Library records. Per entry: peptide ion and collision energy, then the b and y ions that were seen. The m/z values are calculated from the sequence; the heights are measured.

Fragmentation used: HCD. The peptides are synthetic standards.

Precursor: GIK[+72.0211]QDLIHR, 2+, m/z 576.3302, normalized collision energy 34
171.113=21.4 b2
175.119=40.6 y1
312.178=40.2 y2
371.229=23.8 b3
391.219=1.5 y6^2
425.262=21.6 y3
491.277=52.8 y7^2
538.346=33.6 y4
547.819=4.8 y8^2
614.314=2.5 b5
653.373=66.7 y5
727.398=2.6 b6
781.432=100.0 y6
840.483=1.5 b7
981.548=65.0 y7

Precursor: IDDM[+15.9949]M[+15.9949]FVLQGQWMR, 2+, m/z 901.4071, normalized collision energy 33
175.119=100.0 y1
229.118=8.7 b2
306.159=4.0 y2
344.145=7.8 b3
491.181=5.1 b4
492.239=11.6 y3
677.319=26.4 y5
787.352=4.6 y12^2
805.377=30.6 y6
918.461=42.3 y7
1017.530=20.5 y8
1164.598=19.4 y9

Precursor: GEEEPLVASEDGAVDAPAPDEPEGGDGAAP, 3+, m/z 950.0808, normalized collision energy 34
116.071=100.0 y1
187.071=29.5 b2
187.108=43.9 y2
258.145=7.7 y3
316.114=12.5 b3
445.157=10.7 b4
754.362=33.7 b7
825.399=16.3 b8
1111.454=9.3 y12
1279.544=9.6 y14

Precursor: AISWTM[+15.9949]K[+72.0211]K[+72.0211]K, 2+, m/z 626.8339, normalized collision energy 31
147.113=72.8 y1
185.128=100.0 b2
272.160=41.8 b3
347.229=22.9 y2
458.240=6.8 b4
491.257=17.4 y6^2
534.773=9.3 y7^2
547.345=29.0 y3
559.287=2.6 b5
694.380=38.7 y4
795.428=91.2 y5
981.507=32.8 y6
1068.539=84.0 y7
1106.555=1.8 b8

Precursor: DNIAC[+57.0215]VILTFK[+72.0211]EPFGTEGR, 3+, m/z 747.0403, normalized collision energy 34
175.119=16.6 y1
230.077=49.6 b2
232.140=11.3 y2
343.161=19.5 b3
361.183=3.5 y3
382.190=10.5 y7^2
414.198=5.6 b4
462.231=4.0 y4
519.252=21.8 y5
666.321=17.5 y6
763.373=100.0 y7
892.416=31.2 y8
1005.522=6.4 y17^2
1092.532=19.2 y9
1239.600=12.1 y10
1340.648=12.0 y11
1453.732=7.3 y12

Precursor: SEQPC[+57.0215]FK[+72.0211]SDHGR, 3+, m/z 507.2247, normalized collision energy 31
175.119=80.4 y1
217.082=89.7 b2
232.140=37.0 y2
286.133=36.5 y5^2
345.140=17.7 b3
369.199=100.0 y3
386.191=12.8 y6^2
459.725=27.2 y7^2
475.208=2.3 b7^2
484.226=34.0 y4
539.740=0.7 y8^2
571.258=61.8 y5
602.224=5.0 b5
716.817=0.9 y11^2
771.374=32.6 y6
918.443=40.7 y7

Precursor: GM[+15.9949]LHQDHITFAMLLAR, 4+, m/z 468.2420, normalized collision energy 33
175.119=67.6 y1
180.124=9.0 y3^2
205.064=7.5 b2
246.156=51.2 y2
359.240=100.0 y3
418.179=28.5 b7^2
472.324=80.2 y4
474.721=21.2 b8^2
518.305=47.9 y9^2
525.245=50.3 b9^2
598.779=22.8 b10^2
603.365=9.0 y5
634.298=42.9 b11^2
835.352=25.9 b7

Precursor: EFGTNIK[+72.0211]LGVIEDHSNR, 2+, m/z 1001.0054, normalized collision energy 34
175.119=16.6 y1
376.194=7.4 y3
513.253=57.0 y4
628.280=13.6 y5
757.322=18.0 y6
870.406=29.2 y7
969.475=15.6 y8
1026.496=100.0 y9
1139.580=72.2 y10
1339.696=57.2 y11
1452.781=14.4 y12
1566.823=11.3 y13

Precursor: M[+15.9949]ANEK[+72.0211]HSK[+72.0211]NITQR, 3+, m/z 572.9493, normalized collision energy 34
175.119=38.3 y1
219.080=21.9 b2
303.178=13.1 y2
333.123=4.7 b3
404.225=65.4 y3
459.754=10.1 y7^2
517.309=24.0 y4
528.283=40.8 y8^2
628.341=31.4 y9^2
631.352=65.3 y5
662.281=8.1 b5
692.863=13.7 y10^2
749.884=40.3 y11^2
785.403=36.7 y12^2
831.468=26.4 y6
918.500=100.0 y7
1055.559=38.0 y8
1255.675=3.4 y9

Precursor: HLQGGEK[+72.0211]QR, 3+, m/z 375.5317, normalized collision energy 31
152.092=3.2 y2^2
175.119=62.6 y1
190.108=18.9 b3^2
218.619=13.5 b4^2
247.130=1.7 b5^2
251.150=55.4 b2
252.150=27.1 y3^2
303.178=85.4 y2
316.672=1.1 y4^2
345.182=5.7 y5^2
373.693=3.0 y6^2
379.209=17.8 b3
411.709=2.2 b7^2
436.230=35.5 b4
493.252=39.5 b5
494.265=11.7 y8^2
503.294=100.0 y3
622.294=23.7 b6
632.336=23.1 y4
689.358=8.6 y5
746.379=2.9 y6
822.410=5.4 b7

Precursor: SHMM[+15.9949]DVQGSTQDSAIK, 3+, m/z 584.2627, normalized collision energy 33
147.113=72.9 y1
225.098=66.1 b2
356.139=43.8 b3
503.174=24.8 b4
618.201=100.0 b5
717.269=44.3 b6

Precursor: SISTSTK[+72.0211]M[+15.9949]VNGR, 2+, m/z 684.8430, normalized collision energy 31
175.119=37.3 y1
201.123=89.7 b2
232.140=50.1 y2
288.155=13.4 b3
346.183=48.9 y3
396.705=22.0 y6^2
445.252=9.9 y4
447.229=12.5 y7^2
490.745=10.5 y8^2
541.269=17.8 y9^2
584.785=6.4 y10^2
592.287=49.0 y5
641.327=2.4 y11^2
792.403=50.6 y6
893.451=17.1 y7
980.483=63.5 y8
1081.531=11.4 y9
1168.563=100.0 y10
1194.567=3.2 b11

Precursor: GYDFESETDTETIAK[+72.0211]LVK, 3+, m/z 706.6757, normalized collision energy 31
147.113=75.5 y1
221.092=48.6 b2
246.181=28.8 y2
280.194=1.9 y4^2
336.119=64.6 b3
359.265=25.7 y3
422.779=1.2 y7^2
483.187=10.7 b4
487.300=1.0 y8^2
559.381=33.5 y4
612.230=13.5 b5
630.419=100.0 y5
699.262=2.3 b6
743.503=36.3 y6
828.305=10.0 b7
844.550=65.8 y7
880.381=1.9 b15^2
929.352=3.8 b8
949.467=1.9 y16^2
973.593=17.4 y8
1074.641=20.2 y9
1145.427=6.7 b10
1189.667=1.2 y10
1290.715=0.7 y11
1419.758=2.4 y12
1506.790=7.1 y13